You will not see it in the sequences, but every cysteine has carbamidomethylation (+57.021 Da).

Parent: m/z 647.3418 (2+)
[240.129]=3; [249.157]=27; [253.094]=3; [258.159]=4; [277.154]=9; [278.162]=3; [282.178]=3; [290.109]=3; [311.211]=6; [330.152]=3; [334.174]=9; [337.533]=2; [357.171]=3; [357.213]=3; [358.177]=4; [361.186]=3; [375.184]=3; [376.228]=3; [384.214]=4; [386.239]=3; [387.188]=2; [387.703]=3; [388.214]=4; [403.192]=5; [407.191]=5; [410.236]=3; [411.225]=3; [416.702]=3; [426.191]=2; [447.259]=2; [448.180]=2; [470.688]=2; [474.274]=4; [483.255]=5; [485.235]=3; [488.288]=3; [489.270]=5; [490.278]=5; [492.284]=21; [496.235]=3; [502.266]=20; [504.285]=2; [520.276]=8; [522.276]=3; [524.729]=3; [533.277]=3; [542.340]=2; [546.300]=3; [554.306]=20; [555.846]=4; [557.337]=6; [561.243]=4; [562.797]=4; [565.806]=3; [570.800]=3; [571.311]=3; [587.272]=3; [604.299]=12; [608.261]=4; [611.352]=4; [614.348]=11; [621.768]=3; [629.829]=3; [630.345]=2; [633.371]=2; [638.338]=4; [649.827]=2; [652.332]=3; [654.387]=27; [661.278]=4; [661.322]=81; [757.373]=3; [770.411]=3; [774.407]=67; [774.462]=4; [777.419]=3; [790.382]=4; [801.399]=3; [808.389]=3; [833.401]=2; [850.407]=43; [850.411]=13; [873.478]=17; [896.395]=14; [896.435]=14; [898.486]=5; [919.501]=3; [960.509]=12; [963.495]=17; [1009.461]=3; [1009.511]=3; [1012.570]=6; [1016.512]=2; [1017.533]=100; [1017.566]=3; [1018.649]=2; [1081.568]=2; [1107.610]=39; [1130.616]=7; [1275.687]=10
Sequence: YLGSVIGDLNSR
Posterior probability: 99%
Molecular formula: C56H92N16O19
Share of listed intensity explained: 50%
Bonds covered: 8 of 11
Protein: Elongation factor G (fusA, B8H414)
Measured neutral mass: 1292.669 Da
Termini: one end was not made by the enzyme
Order not fixed by the main ion series: L9-R12
Explained peaks: 249.157 = a2+ | 277.154 = b2+ | 334.174 = b3+ | 357.213 = internal LGSV | 358.177 = y3-H2O+ | 387.703 = y7++ | 403.192 = b4-H2O+ | 489.270 = y4+ | 492.284 = a5+ | 502.266 = b5-H2O+ | 520.276 = b5+ | 565.806 = y11++ | 587.272 = y5-NH3+ | 604.299 = y5+ | 633.371 = b6+ | 638.338 = p-H2O++ | 661.322 = y6+ | 757.373 = y7-NH3+ | 774.407 = y7+ | 873.478 = y8+ | 960.509 = y9+ | 1017.533 = y10+ | 1130.616 = y11+

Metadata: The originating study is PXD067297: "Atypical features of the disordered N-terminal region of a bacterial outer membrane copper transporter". The biological material was derived from Caulobacter vibrioides NA1000. Proteins were cut into peptides with trypsin. Instrument = timsTOF Pro.